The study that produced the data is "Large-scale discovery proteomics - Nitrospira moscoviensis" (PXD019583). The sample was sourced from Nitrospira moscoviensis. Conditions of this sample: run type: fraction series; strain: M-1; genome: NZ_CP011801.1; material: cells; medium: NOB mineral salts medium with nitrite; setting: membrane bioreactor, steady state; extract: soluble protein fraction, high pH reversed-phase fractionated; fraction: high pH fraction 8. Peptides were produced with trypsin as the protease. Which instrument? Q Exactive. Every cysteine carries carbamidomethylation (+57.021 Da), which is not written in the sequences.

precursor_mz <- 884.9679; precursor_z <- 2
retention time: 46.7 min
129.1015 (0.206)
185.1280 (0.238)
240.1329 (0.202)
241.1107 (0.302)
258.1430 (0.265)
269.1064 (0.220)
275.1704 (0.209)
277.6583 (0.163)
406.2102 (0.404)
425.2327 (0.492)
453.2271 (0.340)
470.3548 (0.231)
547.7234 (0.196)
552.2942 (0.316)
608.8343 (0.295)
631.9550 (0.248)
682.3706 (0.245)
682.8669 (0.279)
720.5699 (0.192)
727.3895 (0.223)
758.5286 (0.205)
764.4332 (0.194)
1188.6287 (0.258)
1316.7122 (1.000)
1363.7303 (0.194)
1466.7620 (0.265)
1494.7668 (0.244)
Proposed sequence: IAMHPSRPNVLFMQK (0.99)
Molecular formula: C79H129N23O19S2 | Calculated monoisotopic mass: 1767.9277 Da | Error: -3.6 ppm | Intensity explained: 72% | Bond coverage: 7 of 14 | Source protein: Exo-alpha-sialidase (NITMOv2_0447, A0A0K2G7E8) | Location: 242-256 | Organism: Nitrospira moscoviensis | Neutral mass: 1767.921 Da | Order taken from the database: I1-A2, P5-V10, Q14-K15
Assignments: 1316.7122 [y11]; 425.2327 [a4]; 406.2102 [y3]; 453.2271 [b4]; 552.2942 [b10++]; 241.1107 [int MH-CO]; 608.8343 [b11++]; 682.8669 [b12++ M+1]; 258.1430 [y2-NH3]; 682.3706 [b12++]; 1494.7668 [b13]; 185.1280 [b2]; 727.3895 [y12++]; 269.1064 [int MH]; 275.1704 [y2]; 129.1015 [y1-H2O]; 1363.7303 [b12]